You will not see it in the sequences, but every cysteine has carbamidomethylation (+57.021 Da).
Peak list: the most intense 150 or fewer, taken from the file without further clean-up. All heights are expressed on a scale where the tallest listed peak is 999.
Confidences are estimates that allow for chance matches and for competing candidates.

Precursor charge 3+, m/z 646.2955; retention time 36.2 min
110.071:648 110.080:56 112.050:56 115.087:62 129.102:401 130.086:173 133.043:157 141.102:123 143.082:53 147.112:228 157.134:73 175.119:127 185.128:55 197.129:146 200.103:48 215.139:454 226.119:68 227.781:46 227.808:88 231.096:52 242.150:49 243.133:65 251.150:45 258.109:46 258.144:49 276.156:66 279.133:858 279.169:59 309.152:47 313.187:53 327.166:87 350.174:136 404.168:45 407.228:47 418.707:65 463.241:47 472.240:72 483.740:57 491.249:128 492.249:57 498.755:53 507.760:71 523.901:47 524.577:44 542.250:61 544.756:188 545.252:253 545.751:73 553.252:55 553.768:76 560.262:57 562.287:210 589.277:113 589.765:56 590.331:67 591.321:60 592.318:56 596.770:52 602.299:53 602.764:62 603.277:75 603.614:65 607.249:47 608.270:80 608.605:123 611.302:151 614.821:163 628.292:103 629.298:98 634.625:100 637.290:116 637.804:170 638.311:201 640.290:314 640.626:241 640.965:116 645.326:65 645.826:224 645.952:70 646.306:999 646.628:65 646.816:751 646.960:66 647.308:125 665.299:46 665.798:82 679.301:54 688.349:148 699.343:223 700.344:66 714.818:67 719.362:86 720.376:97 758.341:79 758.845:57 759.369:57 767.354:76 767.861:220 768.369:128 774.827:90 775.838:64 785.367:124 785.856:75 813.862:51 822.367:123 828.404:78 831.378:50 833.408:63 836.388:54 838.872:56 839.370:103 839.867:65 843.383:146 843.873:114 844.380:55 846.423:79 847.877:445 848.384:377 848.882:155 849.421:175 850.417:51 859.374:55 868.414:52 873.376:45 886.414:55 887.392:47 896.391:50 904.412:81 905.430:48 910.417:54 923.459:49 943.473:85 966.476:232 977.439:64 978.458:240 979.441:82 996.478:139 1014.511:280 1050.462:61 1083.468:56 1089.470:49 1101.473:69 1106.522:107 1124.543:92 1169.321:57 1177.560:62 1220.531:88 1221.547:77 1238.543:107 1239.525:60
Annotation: 110.071: Imm-H, 129.102: y1-H2O, 130.086: y1-NH3, 133.043: Imm-C(cam), 147.112: y1, 215.139: a2, 243.133: b2, 258.144: y2-H2O, 276.156: y2, 350.174: y6^2, 404.168: internal-CSR, 418.707: y7^2, 491.249: y4, 492.249: y4 13C, 542.250: b9-H2O^2, 545.252: y5-NH3, 562.287: y5, 603.277: y15^3, 603.614: y15^3 13C, 628.292: b5-H2O, 637.290: y11-H2O^2, 640.290: precursor-H2O^3, 640.626: precursor-H2O^3 13C, 640.965: precursor-H2O^3 13C2, 679.301: b11-H2O^2, 699.343: y6, 700.344: y6 13C, 714.818: b12-H2O^2, 758.341: b13-H2O^2, 758.845: b13-H2O^2 13C, 767.861: y13^2, 768.369: y13^2 13C, 822.367: b14-H2O^2, 831.378: b14^2, 836.388: y7, 838.872: y14-H2O^2, 839.370: y14-NH3^2, 839.867: y14-NH3^2 13C, 847.877: y14^2, 848.384: y14^2 13C, 848.882: y14^2 13C2, 887.392: b15-NH3^2, 904.412: y15^2, 1083.468: b9-H2O, 1101.473: b9, 1220.531: b10-H2O, 1238.543: b10
First choice: ELCSRPPTCHHASQEK (confident)
Molecular formula: C78H125N27O27S2; Calculated mass: 1935.8680 Da; Cleavages seen: 9 of 15; Protein: Nuclear transcription factor, X-box binding-like 1 (Nfxl1, E9Q8I7); Protein positions: 559-574; Observed mass: 1935.865 Da; Order not shown by the fragments: S4-C9, S13-Q14

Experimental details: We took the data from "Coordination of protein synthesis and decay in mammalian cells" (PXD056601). The biological material was derived from Mus musculus. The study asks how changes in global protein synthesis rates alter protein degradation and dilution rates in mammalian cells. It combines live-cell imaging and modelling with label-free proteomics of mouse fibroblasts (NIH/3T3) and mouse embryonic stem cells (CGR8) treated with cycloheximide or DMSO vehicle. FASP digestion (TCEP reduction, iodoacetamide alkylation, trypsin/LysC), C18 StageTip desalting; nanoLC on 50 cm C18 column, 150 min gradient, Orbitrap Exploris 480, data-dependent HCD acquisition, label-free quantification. Protein digestion was performed with trypsin. Fragment spectra were generated by HCD and measured on Orbitrap Exploris 480.